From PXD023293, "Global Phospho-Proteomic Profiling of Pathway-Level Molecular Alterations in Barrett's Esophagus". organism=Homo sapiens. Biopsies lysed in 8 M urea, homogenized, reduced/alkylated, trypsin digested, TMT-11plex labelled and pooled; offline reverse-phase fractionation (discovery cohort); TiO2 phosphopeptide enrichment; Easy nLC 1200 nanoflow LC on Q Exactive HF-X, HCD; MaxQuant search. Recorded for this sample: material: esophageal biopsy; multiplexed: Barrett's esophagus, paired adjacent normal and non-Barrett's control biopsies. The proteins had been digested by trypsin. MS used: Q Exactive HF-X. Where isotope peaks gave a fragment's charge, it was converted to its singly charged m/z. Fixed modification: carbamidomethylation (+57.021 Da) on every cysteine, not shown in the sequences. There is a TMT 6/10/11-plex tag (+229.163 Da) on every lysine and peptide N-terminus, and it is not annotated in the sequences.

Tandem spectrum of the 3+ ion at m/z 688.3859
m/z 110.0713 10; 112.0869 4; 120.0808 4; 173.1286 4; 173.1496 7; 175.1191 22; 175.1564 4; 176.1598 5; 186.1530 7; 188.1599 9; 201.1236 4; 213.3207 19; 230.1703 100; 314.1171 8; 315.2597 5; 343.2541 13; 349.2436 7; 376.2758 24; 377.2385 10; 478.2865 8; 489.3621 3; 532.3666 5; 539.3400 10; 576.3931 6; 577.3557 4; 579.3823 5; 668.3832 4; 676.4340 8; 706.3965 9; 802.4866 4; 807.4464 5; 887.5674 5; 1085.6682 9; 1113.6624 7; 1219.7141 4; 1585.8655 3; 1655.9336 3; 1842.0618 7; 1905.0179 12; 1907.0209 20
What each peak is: 376.2758 [y1 +K]; 539.3400 [y2 +Y]; 668.3832 [y3 +E]; 1585.8655 [y9]; 377.2385 [b1 +F]; 478.2865 [b2 +T]; 577.3557 [b3 +V]; 706.3965 [b4 +E]; 807.4464 [b5 +T]; 349.2436 [a1]; 120.0808 [imm. F]; 230.1703 [tag ion]
Top hit: FTVETACKEYK (prob. 0.99)
Modified residues: only the fixed ones
Formula: C85[13C]12H154N17[15N]3O26S
Calculated mass: 2062.1377 Da
Bonds covered: 8 of 10
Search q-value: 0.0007
Source protein: DNA topoisomerase 2-beta (TOP2B, Q02880)
Residues: 198-208
Species: Homo sapiens
Order taken from the database: A6-K8